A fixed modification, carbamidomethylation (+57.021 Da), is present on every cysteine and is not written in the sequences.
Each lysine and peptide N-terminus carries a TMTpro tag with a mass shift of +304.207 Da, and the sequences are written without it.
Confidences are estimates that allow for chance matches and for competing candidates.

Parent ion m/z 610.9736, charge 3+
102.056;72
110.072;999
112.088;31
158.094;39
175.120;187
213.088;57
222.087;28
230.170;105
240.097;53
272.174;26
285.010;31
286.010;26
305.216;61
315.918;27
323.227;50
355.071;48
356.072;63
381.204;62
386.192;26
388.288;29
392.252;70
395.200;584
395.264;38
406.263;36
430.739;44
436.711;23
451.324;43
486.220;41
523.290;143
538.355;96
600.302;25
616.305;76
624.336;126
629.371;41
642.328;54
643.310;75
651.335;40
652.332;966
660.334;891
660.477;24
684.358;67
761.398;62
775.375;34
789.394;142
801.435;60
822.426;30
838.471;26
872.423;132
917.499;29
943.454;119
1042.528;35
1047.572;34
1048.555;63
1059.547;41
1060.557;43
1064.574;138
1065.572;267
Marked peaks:
175.120  y1 +R
660.334  y6
872.423  y8 +PD
436.711  y8++
943.454  y9 +A
1042.528  y10 +V
392.252  b1 +S
523.290  b2 +M
652.332  b3 +E
789.394  b4 +H
395.200  b4++
158.094  y1-NH3
642.328  y6-H2O
643.310  y6-NH3
386.192  b4-H2O++
624.336  a3
761.398  a4
213.088  internal PD
486.220  internal PTGTE
102.056  E immonium
110.072  H immonium
112.088  R-NH3 immonium
305.216  tag ion
Hits:
- SMEHVAPDPTGTER: 0.99
Modifications: only the fixed ones
Precursor mass error: +4.8 ppm
Share of listed intensity explained: 73%
Species: Mus musculus
Measured neutral mass: 1829.899 Da

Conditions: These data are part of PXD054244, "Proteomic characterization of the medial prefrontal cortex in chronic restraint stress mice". Taxonomy: Mus musculus. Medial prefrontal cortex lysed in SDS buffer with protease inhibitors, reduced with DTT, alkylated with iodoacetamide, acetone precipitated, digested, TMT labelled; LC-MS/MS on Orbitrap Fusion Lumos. The sample: material: medial prefrontal cortex. The peptides come from proteins digested with trypsin. Instrument: Orbitrap Fusion Lumos.